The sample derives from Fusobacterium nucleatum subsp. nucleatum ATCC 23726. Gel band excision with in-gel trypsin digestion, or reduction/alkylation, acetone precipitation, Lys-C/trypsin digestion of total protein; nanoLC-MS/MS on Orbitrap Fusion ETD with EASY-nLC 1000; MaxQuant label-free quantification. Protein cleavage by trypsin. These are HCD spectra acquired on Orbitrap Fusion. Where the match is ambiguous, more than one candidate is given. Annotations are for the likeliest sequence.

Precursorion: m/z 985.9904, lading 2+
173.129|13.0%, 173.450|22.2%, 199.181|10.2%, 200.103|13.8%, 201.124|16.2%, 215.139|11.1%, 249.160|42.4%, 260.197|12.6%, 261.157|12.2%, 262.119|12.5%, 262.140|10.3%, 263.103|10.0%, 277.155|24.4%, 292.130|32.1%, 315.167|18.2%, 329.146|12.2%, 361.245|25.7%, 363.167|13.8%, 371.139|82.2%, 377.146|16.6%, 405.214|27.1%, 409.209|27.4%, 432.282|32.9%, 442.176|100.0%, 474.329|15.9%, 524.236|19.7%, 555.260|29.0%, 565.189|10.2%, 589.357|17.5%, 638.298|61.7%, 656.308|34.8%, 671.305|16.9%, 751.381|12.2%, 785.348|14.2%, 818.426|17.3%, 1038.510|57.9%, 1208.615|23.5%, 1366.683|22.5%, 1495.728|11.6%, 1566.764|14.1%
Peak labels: [(260.197, "y2"), (361.245, "y3"), (474.329, "y4"), (589.357, "y5"), (818.426, "y7"), (1038.510, "y9"), (1208.615, "y11"), (1366.683, "y13"), (1495.728, "y14"), (1566.764, "y15"), (277.155, "b2"), (405.214, "b3"), (249.160, "a2"), (329.146, "int. QAE"), (363.167, "int. YQA")]
Putative peptide: IYQAEGTGIGYNDDITLK (confident, 99%)
Modified residues: none; Calculated monoisotopic mass: 1969.9633 Da; Mass error: +1.5 ppm; Explained intensity: 35%; Bonds covered: 11 of 17; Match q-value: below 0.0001; Protein: FMN-binding domain protein (HMPREF0397_0299, D5RAR4); Position in protein: 34-51; Observed mass: 1969.966 Da